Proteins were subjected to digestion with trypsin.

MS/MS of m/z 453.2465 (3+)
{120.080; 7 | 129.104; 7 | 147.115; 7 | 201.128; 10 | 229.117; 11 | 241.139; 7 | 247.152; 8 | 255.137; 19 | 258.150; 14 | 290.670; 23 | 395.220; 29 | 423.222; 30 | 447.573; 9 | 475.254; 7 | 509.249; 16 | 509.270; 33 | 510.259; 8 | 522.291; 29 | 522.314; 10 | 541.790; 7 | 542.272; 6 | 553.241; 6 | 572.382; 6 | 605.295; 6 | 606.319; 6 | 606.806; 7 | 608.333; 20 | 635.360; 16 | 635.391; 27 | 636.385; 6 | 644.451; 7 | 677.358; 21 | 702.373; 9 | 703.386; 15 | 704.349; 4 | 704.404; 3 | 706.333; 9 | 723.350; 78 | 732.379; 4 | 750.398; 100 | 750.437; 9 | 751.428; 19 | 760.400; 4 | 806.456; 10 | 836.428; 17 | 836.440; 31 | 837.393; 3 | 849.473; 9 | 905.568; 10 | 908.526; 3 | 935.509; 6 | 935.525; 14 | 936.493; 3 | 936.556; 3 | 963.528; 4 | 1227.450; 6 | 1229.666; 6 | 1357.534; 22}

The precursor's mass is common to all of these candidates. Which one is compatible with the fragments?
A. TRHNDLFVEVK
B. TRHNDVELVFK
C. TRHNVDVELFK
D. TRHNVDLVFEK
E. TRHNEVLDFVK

Choice D, TRHNVDLVFEK.

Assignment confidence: 0.99
Assignments: 147.115 -> y1, 423.222 -> y3, 522.291 -> y4, 750.398 -> y6, 849.473 -> y7, 963.528 -> y8, 395.220 -> b3, 509.249 -> b4, 255.137 -> b4²⁺, 608.333 -> b5, 723.350 -> b6, 836.440 -> b7, 935.509 -> b8, 541.790 -> b9²⁺, 606.319 -> b10²⁺, 129.104 -> y1-H2O, 258.150 -> y2-H2O, 732.379 -> y6-H2O, 542.272 -> y9-NH3²⁺, 706.333 -> b6-NH3, 447.573 -> prec-NH3³⁺, 229.117 -> DL internal, 475.254 -> DLVF internal, 120.080 -> F immonium